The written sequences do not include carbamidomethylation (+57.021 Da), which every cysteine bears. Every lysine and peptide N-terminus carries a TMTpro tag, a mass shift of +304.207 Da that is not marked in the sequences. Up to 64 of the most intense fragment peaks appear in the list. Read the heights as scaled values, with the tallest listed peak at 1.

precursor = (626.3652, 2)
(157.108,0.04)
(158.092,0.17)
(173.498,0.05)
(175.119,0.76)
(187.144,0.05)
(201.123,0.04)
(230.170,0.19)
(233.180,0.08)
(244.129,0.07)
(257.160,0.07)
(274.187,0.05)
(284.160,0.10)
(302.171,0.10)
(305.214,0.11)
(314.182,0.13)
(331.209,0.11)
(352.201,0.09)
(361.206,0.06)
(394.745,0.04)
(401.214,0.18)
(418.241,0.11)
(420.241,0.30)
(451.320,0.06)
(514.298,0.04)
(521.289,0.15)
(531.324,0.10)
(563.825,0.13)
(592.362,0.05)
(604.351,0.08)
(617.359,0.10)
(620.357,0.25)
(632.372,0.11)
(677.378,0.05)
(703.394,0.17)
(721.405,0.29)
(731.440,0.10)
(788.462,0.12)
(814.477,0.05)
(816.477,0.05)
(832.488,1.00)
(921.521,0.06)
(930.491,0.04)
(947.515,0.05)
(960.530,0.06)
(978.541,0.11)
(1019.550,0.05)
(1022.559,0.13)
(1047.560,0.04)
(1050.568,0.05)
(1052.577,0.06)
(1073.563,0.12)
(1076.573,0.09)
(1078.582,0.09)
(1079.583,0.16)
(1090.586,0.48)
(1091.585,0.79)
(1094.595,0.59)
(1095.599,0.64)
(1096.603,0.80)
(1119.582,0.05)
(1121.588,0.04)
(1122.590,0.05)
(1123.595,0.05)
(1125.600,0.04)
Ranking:
1. DTVTISGVR - 0.99
Mods: only the fixed ones | Formula: C47[13C]7H95N13[15N]2O18 | Share of listed intensity explained: 48% | Bond coverage: 8 of 8 | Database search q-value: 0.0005 | Protein match: Lipopolysaccharide-responsive and beige-like anchor protein (Lrba, A0A0G2JYR4) | Protein positions: 1067-1075 | Taxon: Rattus norvegicus | Precursor neutral mass: 1250.716 Da | Stretches of unproven order: none
Peak labels:
(157.108,0.04) = y1-H2O
(158.092,0.17) = y1-NH3
(173.498,0.05) = none
(175.119,0.76) = y1
(187.144,0.05) = none
(201.123,0.04) = int. TV
(230.170,0.19) = none
(233.180,0.08) = none
(244.129,0.07) = int. SGV
(257.160,0.07) = y2-NH3
(274.187,0.05) = y2
(284.160,0.10) = int. TVT-H2O
(302.171,0.10) = int. TVT
(305.214,0.11) = tag ion
(314.182,0.13) = y3-NH3
(331.209,0.11) = y3
(352.201,0.09) = none
(361.206,0.06) = none
(394.745,0.04) = none
(401.214,0.18) = y4-NH3
(418.241,0.11) = y4
(420.241,0.30) = b1
(451.320,0.06) = none
(514.298,0.04) = y5-NH3
(521.289,0.15) = b2
(531.324,0.10) = y5
(563.825,0.13) = none
(592.362,0.05) = a3
(604.351,0.08) = none
(617.359,0.10) = prec-H2O++
(620.357,0.25) = b3
(632.372,0.11) = y6
(677.378,0.05) = none
(703.394,0.17) = b4-H2O
(721.405,0.29) = b4
(731.440,0.10) = y7
(788.462,0.12) = none
(814.477,0.05) = y8-H2O
(816.477,0.05) = b5-H2O
(832.488,1.00) = y8
(921.521,0.06) = b6
(930.491,0.04) = none
(947.515,0.05) = none
(960.530,0.06) = b7-H2O
(978.541,0.11) = b7
(1019.550,0.05) = none
(1022.559,0.13) = none
(1047.560,0.04) = none
(1050.568,0.05) = none
(1052.577,0.06) = none
(1073.563,0.12) = none
(1076.573,0.09) = none
(1078.582,0.09) = none
(1079.583,0.16) = none
(1090.586,0.48) = none
(1091.585,0.79) = none
(1094.595,0.59) = none
(1095.599,0.64) = none
(1096.603,0.80) = none
(1119.582,0.05) = none
(1121.588,0.04) = none
(1122.590,0.05) = none
(1123.595,0.05) = none
(1125.600,0.04) = none

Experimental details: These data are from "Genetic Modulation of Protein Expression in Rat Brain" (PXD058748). Organism(s): Rattus norvegicus. Experimental condition: material: whole brain. The peptides result from digestion with trypsin. Which instrument and fragmentation? Orbitrap Fusion and HCD.